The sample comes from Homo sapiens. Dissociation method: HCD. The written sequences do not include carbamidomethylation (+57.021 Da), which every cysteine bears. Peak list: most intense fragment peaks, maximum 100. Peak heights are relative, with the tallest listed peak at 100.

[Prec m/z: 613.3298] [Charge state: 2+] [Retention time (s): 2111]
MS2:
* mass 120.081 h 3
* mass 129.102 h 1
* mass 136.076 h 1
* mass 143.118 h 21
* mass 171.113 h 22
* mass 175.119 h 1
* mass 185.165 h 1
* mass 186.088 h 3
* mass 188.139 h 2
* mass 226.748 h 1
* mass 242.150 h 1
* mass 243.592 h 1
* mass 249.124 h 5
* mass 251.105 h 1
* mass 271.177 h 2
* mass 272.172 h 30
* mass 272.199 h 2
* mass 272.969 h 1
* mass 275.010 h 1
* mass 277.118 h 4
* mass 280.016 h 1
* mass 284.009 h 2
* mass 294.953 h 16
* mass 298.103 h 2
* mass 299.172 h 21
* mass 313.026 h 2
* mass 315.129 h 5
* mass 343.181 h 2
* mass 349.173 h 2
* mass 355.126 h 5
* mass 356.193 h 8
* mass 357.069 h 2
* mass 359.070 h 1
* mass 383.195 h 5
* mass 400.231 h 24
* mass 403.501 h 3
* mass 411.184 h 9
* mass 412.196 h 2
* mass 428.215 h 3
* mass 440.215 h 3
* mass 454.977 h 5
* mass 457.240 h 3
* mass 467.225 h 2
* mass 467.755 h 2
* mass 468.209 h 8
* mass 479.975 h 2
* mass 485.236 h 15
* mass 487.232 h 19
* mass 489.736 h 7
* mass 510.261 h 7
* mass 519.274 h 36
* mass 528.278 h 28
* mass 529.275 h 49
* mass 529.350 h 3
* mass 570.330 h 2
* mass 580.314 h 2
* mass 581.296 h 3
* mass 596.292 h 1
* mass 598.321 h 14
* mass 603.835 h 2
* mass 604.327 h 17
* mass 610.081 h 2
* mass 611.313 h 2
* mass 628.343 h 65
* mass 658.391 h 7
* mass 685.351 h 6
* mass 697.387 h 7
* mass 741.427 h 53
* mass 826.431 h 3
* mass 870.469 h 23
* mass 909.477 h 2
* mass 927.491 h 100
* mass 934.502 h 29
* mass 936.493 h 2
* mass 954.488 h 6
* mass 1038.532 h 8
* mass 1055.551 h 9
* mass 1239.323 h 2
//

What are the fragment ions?
a2 = 143.118, b2 = 171.113, y1 = 175.119, internal QG = 186.088, internal LQ = 242.150, a3 = 271.177, y2 = 272.172, b3 = 299.172, internal QGE = 315.129, b4 = 356.193, y3 = 400.231, internal LQGE = 428.215, a5 = 457.240, b5-18 = 467.225, b5-17 = 468.209, b5 = 485.236, y9-18^2 = 519.274, y9^2 = 528.278, y4 = 529.275, a6 = 570.330, b6-18 = 580.314, b6-17 = 581.296, b6 = 598.321, parent-18^2 = 604.327, y5-17 = 611.313, y5 = 628.343, b7 = 697.387, y6 = 741.427, b8 = 826.431, y7 = 870.469, y8-18 = 909.477, y8 = 927.491, b9 = 954.488, y9-17 = 1038.532, y9 = 1055.551

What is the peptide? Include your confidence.
GLQGEIVEQPR (near certain, 99%)